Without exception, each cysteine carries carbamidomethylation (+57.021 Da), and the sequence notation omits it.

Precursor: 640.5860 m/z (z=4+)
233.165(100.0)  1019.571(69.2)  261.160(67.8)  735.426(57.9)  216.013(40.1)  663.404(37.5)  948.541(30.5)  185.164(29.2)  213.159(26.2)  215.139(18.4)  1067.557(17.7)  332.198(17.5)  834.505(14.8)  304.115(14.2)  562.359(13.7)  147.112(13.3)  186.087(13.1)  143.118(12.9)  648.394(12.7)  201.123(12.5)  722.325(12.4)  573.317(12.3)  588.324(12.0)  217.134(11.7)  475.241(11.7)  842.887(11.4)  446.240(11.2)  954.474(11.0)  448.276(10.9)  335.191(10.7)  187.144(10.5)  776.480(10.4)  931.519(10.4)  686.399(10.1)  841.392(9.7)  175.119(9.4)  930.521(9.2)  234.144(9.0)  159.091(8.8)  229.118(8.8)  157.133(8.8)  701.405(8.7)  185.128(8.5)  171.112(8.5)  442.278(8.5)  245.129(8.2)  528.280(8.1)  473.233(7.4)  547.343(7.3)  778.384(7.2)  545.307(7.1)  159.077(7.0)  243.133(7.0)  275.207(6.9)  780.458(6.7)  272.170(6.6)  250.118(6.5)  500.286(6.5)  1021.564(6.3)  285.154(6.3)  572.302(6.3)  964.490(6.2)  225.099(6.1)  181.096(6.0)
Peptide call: EIHQDWANREYIEVITSSIKK
Posterior probability: 0.90
Alternative assignments: nothing close
Chemical formula: C114H179N31O36 | Theoretical neutral mass: 2558.3129 Da | Backbone bonds with an ion: 7 of 20 | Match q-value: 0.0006 | Protein match: Protein BRICK1 (BRK1, A8YXX8) | Precursor neutral mass: 2558.315 Da | Stretches of unproven order: E1-I2, H3-E13, S17-I19
Explained peaks: 147.112 y1; 159.091 W immonium; 215.139 a2; 243.133 b2; 275.207 y2; 562.359 y5; 663.404 y6; 776.480 y7; 842.887 b13(2+)

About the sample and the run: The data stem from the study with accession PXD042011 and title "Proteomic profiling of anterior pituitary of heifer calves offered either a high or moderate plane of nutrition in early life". The biological source of the sample is Bos taurus. Digestion protease: trypsin. Tandem mass spectra were obtained on Q Exactive HF by means of HCD fragmentation.